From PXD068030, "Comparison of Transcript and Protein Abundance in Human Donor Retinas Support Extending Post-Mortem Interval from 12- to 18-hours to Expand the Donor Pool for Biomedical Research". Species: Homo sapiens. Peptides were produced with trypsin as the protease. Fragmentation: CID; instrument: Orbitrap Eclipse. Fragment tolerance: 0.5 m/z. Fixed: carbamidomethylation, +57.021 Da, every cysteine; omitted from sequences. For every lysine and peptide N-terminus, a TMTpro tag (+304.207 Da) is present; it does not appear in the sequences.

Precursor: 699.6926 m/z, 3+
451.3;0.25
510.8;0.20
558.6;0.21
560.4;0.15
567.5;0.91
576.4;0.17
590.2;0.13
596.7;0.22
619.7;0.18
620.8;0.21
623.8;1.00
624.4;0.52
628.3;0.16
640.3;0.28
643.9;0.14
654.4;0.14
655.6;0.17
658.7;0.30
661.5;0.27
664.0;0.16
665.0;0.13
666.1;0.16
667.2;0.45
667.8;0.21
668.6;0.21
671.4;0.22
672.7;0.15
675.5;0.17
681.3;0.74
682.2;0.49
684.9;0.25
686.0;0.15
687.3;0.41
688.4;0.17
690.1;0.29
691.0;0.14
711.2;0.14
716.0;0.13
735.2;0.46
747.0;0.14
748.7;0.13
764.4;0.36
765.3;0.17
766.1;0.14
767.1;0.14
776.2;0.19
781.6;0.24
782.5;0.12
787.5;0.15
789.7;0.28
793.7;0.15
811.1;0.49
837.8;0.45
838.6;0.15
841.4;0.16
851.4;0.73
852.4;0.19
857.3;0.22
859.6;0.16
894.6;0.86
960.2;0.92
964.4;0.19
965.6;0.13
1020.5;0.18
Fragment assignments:
- y3+, 451.3
- b7++, 567.5
- y10++, 620.8
- b8++, 623.8
- y5+, 667.2
- b10++, 716.0
- y6+, 764.4
- y6+ M+1, 765.3
- y7+, 851.4
- y7+ M+1, 852.4
- y8+, 964.4
- y8+ M+1, 965.6
- b6+, 1020.5
Putative IDs:
#1 YGQGFYLISPSEFER, probability 0.90
Calculated monoisotopic mass: 2096.0539 Da | Precursor mass error: +1.0 ppm | Explained intensity: 27% | Backbone bonds with an ion: 7 of 14 | Taxon: Homo sapiens